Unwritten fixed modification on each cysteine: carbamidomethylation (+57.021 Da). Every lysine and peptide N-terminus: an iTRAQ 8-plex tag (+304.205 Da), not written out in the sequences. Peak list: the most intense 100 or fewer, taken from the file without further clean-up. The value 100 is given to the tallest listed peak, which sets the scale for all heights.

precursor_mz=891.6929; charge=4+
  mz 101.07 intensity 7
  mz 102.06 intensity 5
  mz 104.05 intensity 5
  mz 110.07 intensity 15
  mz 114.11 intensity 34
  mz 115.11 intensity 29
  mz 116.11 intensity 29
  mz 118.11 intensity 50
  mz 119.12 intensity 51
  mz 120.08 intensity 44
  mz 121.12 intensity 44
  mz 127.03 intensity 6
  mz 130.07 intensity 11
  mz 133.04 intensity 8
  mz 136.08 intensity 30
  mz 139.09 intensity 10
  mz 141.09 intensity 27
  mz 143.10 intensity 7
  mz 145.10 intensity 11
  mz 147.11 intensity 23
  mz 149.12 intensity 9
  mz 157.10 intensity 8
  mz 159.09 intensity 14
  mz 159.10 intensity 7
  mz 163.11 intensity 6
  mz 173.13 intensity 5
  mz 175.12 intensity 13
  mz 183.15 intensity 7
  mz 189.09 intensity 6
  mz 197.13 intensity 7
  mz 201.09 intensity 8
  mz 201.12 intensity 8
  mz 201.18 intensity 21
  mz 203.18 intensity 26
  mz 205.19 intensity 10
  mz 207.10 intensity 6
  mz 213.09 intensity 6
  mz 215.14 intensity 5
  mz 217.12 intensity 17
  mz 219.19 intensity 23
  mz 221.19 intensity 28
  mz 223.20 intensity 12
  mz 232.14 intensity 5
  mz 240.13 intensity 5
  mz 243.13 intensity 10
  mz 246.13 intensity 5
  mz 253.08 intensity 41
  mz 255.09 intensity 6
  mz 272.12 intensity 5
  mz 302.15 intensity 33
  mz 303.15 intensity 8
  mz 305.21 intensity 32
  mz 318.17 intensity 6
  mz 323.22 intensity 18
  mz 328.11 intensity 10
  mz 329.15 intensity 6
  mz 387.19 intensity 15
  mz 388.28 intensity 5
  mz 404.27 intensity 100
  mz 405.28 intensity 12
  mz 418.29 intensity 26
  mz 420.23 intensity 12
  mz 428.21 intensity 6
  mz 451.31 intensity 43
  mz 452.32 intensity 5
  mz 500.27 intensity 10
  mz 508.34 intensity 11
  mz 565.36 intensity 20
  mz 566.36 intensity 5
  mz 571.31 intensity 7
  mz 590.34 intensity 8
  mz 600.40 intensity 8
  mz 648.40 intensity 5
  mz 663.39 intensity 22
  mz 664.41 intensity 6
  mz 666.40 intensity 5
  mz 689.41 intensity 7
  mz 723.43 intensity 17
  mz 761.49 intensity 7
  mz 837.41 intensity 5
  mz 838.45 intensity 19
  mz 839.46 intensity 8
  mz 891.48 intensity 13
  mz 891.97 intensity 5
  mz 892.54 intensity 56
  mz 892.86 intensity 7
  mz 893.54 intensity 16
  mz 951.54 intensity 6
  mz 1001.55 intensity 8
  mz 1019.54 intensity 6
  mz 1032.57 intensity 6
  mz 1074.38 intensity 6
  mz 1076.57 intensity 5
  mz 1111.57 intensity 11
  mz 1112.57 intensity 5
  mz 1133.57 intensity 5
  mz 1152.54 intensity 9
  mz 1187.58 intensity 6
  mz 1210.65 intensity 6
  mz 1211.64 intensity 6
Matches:
#1 VPVMTNADCDSVYGIVGDGVVCIDGTGGK 0.90
Mods: only the fixed ones; Monoisotopic mass: 3562.7567 Da; Precursor error: -4.0 ppm; Intensity explained: 39%; Cleavages seen: 11 of 28; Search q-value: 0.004; Termini: one end was not made by the enzyme
Ion assignments:
- 104.05: imm M
- 114.11: reporter ion
- 115.11: reporter ion
- 116.11: reporter ion
- 118.11: reporter ion
- 119.12: reporter ion
- 121.12: reporter ion
- 133.04: imm C(cam)
- 136.08: imm Y
- 272.12: int. VGD
- 404.27: b1
- 405.28: b1 M+1
- 451.31: y1
- 452.32: y1 M+1
- 508.34: y2
- 565.36: y3
- 566.36: y3 M+1
- 600.40: b3
- 648.40: y4-H2O
- 666.40: y4
- 723.43: y5
- 838.45: y6
- 839.46: y6 M+1
- 951.54: y7
- 1111.57: y8
- 1112.57: y8 M+1
- 1210.65: y9

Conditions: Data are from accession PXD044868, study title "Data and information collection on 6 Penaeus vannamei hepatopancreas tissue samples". This one is from Penaeus vannamei. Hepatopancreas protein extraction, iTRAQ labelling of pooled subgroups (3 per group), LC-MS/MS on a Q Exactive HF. Conditions of this sample: material: hepatopancreas; treatment: white spot syndrome virus infection; time: 12 h post infection. Enzyme used for proteolysis: trypsin. Instrument for these spectra: Q Exactive HF.